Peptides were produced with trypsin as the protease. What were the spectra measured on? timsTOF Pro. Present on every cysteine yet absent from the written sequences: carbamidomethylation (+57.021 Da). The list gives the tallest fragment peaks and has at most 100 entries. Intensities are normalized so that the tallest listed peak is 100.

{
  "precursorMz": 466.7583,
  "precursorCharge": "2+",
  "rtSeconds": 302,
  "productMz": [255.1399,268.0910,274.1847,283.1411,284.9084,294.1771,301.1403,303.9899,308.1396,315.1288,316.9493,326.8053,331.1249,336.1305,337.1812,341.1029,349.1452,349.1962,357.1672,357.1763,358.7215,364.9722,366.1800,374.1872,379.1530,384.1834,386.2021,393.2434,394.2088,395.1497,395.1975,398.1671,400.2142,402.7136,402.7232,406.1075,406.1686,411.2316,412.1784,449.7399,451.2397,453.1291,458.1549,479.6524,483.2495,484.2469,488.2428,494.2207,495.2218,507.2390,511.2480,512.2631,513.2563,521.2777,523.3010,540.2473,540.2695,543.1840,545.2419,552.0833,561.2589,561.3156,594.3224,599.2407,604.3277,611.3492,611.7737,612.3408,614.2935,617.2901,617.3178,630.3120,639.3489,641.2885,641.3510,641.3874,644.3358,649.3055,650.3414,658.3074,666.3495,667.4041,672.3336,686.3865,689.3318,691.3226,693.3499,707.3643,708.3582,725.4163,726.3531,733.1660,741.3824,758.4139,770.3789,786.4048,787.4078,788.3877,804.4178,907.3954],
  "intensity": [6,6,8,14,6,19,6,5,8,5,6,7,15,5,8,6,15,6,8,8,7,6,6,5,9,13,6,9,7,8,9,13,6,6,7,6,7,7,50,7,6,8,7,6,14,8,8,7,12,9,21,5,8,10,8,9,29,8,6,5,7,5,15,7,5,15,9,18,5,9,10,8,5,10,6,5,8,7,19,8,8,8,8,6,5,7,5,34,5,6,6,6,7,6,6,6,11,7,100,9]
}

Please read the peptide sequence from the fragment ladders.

A precursor at m/z 466.7583 with charge 2+ means a neutral mass of 931.502 Da.

From a start of water plus a proton (19.018), the y ions read from the C-terminal end:
y2 294.1771: +275.1593 = maybe F + K; order not shown
y3 393.2434: +99.0663 = V
y5 650.3414: +257.0980 = maybe A + W, or C(+57.02) + P, or E + Q; order not shown
y6 707.3643: +57.0229 = G
y7 804.4178: +97.0535 = P
What is left from the last y ion to MH+: 128.09 = K

Here is the b series, read from the N-terminus and starting from a proton (1.007):
b 411.2316: +410.2243 = an unassigned stretch
b 540.2695: +129.0379 = E
b 639.3489: +99.0794 = V
b 786.4048: +147.0559 = F
Last b ion to MH+ minus water: 128.09 = K

The complement of y 650.3414 lies 128.06 from b 411.2316: Q

We match the spectrum to KPGQEVFK, calculated mass 931.513 Da.

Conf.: 0.99
Labelled peaks:
294.18	y2+
315.13	int GQE
393.24	y3+
394.21	b4-NH3+
402.71	y7++
411.23	b4+
412.18	int PGQE
511.25	int PGQEV
540.27	b5+
639.35	b6+
650.34	y5+
658.31	int PGQEVF
707.36	y6+
758.41	a7+
786.40	b7+
804.42	y7+